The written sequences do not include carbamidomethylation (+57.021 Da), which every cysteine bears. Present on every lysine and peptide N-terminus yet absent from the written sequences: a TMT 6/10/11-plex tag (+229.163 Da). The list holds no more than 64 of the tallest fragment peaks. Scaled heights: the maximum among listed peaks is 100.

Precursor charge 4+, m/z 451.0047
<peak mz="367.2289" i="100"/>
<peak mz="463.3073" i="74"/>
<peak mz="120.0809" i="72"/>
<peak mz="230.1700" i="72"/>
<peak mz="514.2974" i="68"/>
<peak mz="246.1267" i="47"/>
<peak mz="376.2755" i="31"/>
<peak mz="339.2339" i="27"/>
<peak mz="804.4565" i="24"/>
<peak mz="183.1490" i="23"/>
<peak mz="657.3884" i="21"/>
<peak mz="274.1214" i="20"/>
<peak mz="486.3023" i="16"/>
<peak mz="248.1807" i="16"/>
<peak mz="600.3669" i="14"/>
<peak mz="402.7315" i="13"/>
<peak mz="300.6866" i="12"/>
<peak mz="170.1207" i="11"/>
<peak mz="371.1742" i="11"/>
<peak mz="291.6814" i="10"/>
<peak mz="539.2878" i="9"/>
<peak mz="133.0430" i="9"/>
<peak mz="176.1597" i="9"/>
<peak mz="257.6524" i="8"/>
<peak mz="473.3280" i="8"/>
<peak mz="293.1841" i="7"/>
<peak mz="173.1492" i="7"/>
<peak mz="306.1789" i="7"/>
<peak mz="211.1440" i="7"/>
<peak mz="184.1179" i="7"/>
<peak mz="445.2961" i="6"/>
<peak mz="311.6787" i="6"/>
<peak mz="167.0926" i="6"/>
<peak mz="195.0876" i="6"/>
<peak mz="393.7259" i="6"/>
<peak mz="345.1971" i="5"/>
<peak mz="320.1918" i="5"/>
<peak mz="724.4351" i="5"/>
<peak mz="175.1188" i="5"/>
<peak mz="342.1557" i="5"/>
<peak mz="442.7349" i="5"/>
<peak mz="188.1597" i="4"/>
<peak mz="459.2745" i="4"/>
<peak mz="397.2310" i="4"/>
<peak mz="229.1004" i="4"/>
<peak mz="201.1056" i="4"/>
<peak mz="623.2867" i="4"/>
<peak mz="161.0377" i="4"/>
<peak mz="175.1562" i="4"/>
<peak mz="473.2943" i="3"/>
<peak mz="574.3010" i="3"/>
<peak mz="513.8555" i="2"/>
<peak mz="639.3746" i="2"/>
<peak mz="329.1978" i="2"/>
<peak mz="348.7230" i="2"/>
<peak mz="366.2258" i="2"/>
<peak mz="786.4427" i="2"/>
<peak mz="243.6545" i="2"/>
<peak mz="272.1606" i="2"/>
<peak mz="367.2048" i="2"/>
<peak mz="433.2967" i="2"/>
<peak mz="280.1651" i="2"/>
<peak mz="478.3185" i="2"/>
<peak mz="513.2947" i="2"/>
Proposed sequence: HFPICIFGHSK
Estimated confidence: 99%
PTMs: only the fixed ones; Formula: C79[13C]8H131N19[15N]2O18S; Monoisotopic mass: 1799.9911 Da; Explained intensity: 85%; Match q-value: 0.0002; Protein: Phosphofurin acidic cluster sorting protein 2 (PACS2, Q86VP3); Protein positions: 876-886
Assigned peaks:
<peak mz="367.2289" i="100"/> [b1]
<peak mz="463.3073" i="74"/> [y2]
<peak mz="120.0809" i="72"/> [imm F]
<peak mz="230.1700" i="72"/> [whole tag]
<peak mz="514.2974" i="68"/> [b2]
<peak mz="246.1267" i="47"/> [internal-IC-CO]
<peak mz="376.2755" i="31"/> [y1]
<peak mz="339.2339" i="27"/> [a1]
<peak mz="804.4565" i="24"/> [y5]
<peak mz="183.1490" i="23"/> [internal-PI-CO]
<peak mz="657.3884" i="21"/> [y4]
<peak mz="274.1214" i="20"/> [internal-IC]
<peak mz="486.3023" i="16"/> [a2]
<peak mz="248.1807" i="16"/> [unknown]
<peak mz="600.3669" i="14"/> [y3]
<peak mz="402.7315" i="13"/> [y5²⁺]
<peak mz="300.6866" i="12"/> [y3²⁺]
<peak mz="170.1207" i="11"/> [unknown]
<peak mz="371.1742" i="11"/> [internal-PIC]
<peak mz="291.6814" i="10"/> [y3-H2O²⁺]
<peak mz="539.2878" i="9"/> [y7²⁺]
<peak mz="133.0430" i="9"/> [imm C(cam)]
<peak mz="176.1597" i="9"/> [unknown]
<peak mz="257.6524" i="8"/> [b2²⁺]
<peak mz="473.3280" i="8"/> [unknown]
<peak mz="293.1841" i="7"/> [unknown]
<peak mz="173.1492" i="7"/> [unknown]
<peak mz="306.1789" i="7"/> [b3²⁺]
<peak mz="211.1440" i="7"/> [internal-PI]
<peak mz="184.1179" i="7"/> [b1²⁺]
<peak mz="445.2961" i="6"/> [y2-H2O]
<peak mz="311.6787" i="6"/> [unknown]
<peak mz="167.0926" i="6"/> [internal-GH-CO]
<peak mz="195.0876" i="6"/> [internal-GH]
<peak mz="393.7259" i="6"/> [y5-H2O²⁺]
<peak mz="345.1971" i="5"/> [unknown]
<peak mz="320.1918" i="5"/> [y4-H2O²⁺]
<peak mz="724.4351" i="5"/> [b4]
<peak mz="175.1188" i="5"/> [unknown]
<peak mz="342.1557" i="5"/> [internal-FGH]
<peak mz="442.7349" i="5"/> [b5²⁺]
<peak mz="188.1597" i="4"/> [unknown]
<peak mz="459.2745" i="4"/> [y6²⁺]
<peak mz="397.2310" i="4"/> [unknown]
<peak mz="229.1004" i="4"/> [unknown]
<peak mz="201.1056" i="4"/> [unknown]
<peak mz="623.2867" i="4"/> [unknown]
<peak mz="161.0377" i="4"/> [unknown]
<peak mz="175.1562" i="4"/> [unknown]
<peak mz="473.2943" i="3"/> [unknown]
<peak mz="574.3010" i="3"/> [unknown]
<peak mz="513.8555" i="2"/> [unknown]
<peak mz="639.3746" i="2"/> [y4-H2O]
<peak mz="329.1978" i="2"/> [y4²⁺]
<peak mz="348.7230" i="2"/> [unknown]
<peak mz="366.2258" i="2"/> [unknown]
<peak mz="786.4427" i="2"/> [y5-H2O]
<peak mz="243.6545" i="2"/> [unknown]
<peak mz="272.1606" i="2"/> [unknown]
<peak mz="367.2048" i="2"/> [unknown]
<peak mz="433.2967" i="2"/> [unknown]
<peak mz="280.1651" i="2"/> [unknown]
<peak mz="478.3185" i="2"/> [unknown]
<peak mz="513.2947" i="2"/> [unknown]

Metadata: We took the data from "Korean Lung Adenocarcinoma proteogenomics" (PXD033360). The sample comes from Homo sapiens. Sample conditions: material: lung tissue; clinical group: never-smoker lung adenocarcinoma without EGFR or ALK alteration; extract: tryptic peptides, high-pH reversed-phase fraction, global proteome; fraction: 4. Protease for the digest: trypsin. Mass spectrometer: Q Exactive. Fragmentation method: HCD.